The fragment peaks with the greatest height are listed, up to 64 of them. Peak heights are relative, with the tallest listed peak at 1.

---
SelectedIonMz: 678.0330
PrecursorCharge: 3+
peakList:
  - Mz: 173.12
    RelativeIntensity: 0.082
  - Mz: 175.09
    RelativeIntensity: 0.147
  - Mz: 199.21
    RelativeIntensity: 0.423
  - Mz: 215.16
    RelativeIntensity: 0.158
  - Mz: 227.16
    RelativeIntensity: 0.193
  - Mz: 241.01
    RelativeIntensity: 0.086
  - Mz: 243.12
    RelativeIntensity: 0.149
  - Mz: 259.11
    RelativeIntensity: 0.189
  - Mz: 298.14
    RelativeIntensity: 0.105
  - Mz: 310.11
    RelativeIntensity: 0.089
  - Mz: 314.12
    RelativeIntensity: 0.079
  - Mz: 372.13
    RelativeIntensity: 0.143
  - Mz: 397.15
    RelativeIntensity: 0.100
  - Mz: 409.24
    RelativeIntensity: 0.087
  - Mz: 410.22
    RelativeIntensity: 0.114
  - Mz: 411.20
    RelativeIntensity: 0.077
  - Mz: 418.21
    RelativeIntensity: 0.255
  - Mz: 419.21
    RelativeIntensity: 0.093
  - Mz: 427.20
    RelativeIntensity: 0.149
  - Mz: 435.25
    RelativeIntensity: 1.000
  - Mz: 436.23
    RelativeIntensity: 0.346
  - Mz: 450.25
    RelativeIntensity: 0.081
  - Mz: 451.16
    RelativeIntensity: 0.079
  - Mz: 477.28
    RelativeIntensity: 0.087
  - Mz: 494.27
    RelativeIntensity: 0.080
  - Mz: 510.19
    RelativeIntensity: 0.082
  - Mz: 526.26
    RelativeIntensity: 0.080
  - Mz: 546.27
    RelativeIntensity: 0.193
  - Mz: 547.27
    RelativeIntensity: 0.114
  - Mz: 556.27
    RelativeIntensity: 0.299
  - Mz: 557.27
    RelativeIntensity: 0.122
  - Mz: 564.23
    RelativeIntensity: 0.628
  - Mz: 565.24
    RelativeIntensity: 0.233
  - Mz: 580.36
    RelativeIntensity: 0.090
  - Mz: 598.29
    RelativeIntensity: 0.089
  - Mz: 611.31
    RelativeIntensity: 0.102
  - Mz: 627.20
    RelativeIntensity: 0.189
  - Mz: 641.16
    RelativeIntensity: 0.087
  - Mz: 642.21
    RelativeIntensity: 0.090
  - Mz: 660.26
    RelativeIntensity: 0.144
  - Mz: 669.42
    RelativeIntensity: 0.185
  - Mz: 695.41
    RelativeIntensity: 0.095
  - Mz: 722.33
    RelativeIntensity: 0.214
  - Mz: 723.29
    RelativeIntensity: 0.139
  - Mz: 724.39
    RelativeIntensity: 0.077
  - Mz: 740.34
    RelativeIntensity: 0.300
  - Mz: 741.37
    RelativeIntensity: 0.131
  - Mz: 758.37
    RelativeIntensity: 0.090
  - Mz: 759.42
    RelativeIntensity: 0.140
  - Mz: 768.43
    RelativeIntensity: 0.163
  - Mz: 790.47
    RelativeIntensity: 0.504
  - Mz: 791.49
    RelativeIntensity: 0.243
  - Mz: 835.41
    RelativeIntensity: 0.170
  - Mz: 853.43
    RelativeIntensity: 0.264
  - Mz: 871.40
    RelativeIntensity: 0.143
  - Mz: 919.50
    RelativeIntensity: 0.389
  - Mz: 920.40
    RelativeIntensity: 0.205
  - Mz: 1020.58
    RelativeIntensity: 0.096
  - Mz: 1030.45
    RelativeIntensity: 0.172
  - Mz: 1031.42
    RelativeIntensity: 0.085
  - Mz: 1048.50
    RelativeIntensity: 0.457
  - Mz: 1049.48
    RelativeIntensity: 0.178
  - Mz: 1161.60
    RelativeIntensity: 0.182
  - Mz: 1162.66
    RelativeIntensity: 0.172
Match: LIAEETTILEEILEPYR
Probability correct: 99%
Other contenders: n/a
Molecular formula: C92H150N20O31; Calculated monoisotopic mass: 2031.0776 Da; Precursor mass error: -0.2 ppm; Bond coverage: 12 of 16; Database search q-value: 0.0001; Neutral mass: 2031.077 Da
Labelled peaks: y3+ at 435.25, y4+ at 564.23, y6+ at 790.47, y8+ at 1048.50, a2+ at 199.21, y7+ at 919.50, b7-H2O+ at 740.34, b5+ at 556.27, b8-H2O+ at 853.43, y3-NH3+ at 418.21, y6+ M+1 at 791.49, y4+ M+1 at 565.24, y7+ M+1 at 920.40, y4-H2O+ at 546.27, b2+ at 227.16, b12-H2O++ at 669.42, y9+ at 1161.60, y8+ M+1 at 1049.48, b4+ at 427.20, y1+ at 175.09, b8+ at 871.40, b7-H2O+ M+1 at 741.37, b3+ at 298.14, y3-NH3+ M+1 at 419.21, b7+ at 758.37, b4-H2O+ at 409.24

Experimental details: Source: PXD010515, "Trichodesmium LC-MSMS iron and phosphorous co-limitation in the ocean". The origin of the sample is Trichodesmium erythraeum IMS101. Conditions of this sample: strain: IMS101. Digestion enzyme: trypsin. Spectrometer: Orbitrap Fusion. The fragment scans are low resolution (about ±0.5 m/z).